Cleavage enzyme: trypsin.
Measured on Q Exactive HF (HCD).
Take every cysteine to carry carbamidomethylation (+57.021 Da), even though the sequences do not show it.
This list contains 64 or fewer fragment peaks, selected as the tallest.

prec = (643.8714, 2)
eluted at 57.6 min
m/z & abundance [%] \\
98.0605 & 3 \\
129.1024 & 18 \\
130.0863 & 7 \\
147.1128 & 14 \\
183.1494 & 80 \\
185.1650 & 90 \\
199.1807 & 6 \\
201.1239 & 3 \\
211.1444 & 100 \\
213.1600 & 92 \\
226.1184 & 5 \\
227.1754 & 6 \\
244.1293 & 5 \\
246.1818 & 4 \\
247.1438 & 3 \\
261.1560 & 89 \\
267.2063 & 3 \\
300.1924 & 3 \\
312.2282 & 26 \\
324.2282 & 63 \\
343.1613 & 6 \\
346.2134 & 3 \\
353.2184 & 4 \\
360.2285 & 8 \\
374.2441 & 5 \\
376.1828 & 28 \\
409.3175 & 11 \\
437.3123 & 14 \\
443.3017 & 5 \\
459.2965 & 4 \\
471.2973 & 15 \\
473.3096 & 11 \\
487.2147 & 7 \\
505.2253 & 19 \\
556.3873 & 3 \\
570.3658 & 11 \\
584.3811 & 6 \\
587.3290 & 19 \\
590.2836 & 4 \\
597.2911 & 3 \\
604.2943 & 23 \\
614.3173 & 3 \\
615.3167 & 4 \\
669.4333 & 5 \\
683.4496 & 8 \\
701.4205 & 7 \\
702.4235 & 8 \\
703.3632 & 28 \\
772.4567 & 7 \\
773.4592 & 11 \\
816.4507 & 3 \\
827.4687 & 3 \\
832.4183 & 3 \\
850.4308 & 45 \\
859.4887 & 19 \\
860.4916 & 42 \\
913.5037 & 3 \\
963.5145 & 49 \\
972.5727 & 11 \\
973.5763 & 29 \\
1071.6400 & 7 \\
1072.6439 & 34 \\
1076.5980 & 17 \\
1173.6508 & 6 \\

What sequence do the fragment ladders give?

Neutral precursor mass: 1285.728 Da, from m/z 643.8714 at charge 2+.

y ions, from the C-terminus, starting at water plus a proton (19.018):
y1 147.1128: +128.0950 = K
y2 261.1560: +114.0432 = N
y3 376.1828: +115.0268 = maybe D
y4 505.2253: +129.0425 = E
y5 604.2943: +99.0690 = V
y6 703.3632: +99.0689 = V
y7 850.4308: +147.0676 = F
y8 963.5145: +113.0837 = L/I
y9 1076.5980: +113.0835 = L/I
y10 1173.6508: +97.0528 = P
Step from the last y ion to MH+: 113.08 = L/I

b ions, from the N-terminus, starting at a proton (1.007):
b2 211.1444: +210.1371 = a gap consistent with L/I + P
b3 324.2282: +113.0838 = L/I
b4 437.3123: +113.0841 = L/I
b5 584.3811: +147.0688 = F
b6 683.4496: +99.0685 = V

Reading, N- to C-terminus: LPLLFVVE{115.0268}NK (unresolved stretches are given as masses). L stands for leucine or isoleucine, which have the same mass.

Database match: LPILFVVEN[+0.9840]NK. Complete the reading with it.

115.0268 Da is N[+0.9840], whose residues add up to 115.027.
The whole peptide comes to 1285.728 Da, against 1285.728 measured.

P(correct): 0.98
What each peak is: 147.1128 y1; 261.1560 y2; 376.1828 y3; 505.2253 y4; 604.2943 y5; 703.3632 y6; 850.4308 y7; 963.5145 y8; 1076.5980 y9; 1173.6508 y10; 587.3290 y10^2; 211.1444 b2; 324.2282 b3; 437.3123 b4; 584.3811 b5; 683.4496 b6; 129.1024 y1-H2O; 130.0863 y1-NH3; 244.1293 y2-NH3; 487.2147 y4-H2O; 832.4183 y7-H2O; 183.1494 a2; 409.3175 a4; 556.3873 a5; 199.1807 int IL-CO; 227.1754 int IL; 247.1438 int FV; 346.2134 int FVV; 360.2285 int LFV; 374.2441 int ILF; 459.2965 int LFVV; 471.2973 int PILF; 473.3096 int ILFV; 570.3658 int PILFV; 669.4333 int PILFVV